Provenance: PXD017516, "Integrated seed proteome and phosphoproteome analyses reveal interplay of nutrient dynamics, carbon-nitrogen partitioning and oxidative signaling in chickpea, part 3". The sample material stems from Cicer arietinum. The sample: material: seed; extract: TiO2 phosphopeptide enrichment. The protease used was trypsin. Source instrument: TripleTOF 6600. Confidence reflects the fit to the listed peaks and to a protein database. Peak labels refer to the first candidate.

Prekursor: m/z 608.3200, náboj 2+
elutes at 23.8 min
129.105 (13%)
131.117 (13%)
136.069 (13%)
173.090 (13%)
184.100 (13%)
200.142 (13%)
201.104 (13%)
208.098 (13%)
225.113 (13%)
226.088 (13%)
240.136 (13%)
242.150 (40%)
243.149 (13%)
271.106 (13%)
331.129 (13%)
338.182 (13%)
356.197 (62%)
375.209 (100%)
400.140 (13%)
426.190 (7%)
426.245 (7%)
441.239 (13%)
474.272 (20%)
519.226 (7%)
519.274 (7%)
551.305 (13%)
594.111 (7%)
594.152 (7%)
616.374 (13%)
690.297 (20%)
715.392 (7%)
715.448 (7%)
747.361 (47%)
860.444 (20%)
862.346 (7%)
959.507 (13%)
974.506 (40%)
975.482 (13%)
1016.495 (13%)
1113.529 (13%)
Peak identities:
mz,ion
242.15,b2
338.18,b3-H2O
356.20,b3
375.21,y3
474.27,y4
747.36,y7
860.44,y8
974.51,y9
Top hit: IQNLGSEVPMK (prob. 90%)
Mods: none
Elemental formula: C52H90N14O17S
Calculated mass: 1214.6329 Da
Precursor mass error: -6.1 ppm
Matched intensity: 48%
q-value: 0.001
Species: Cicer arietinum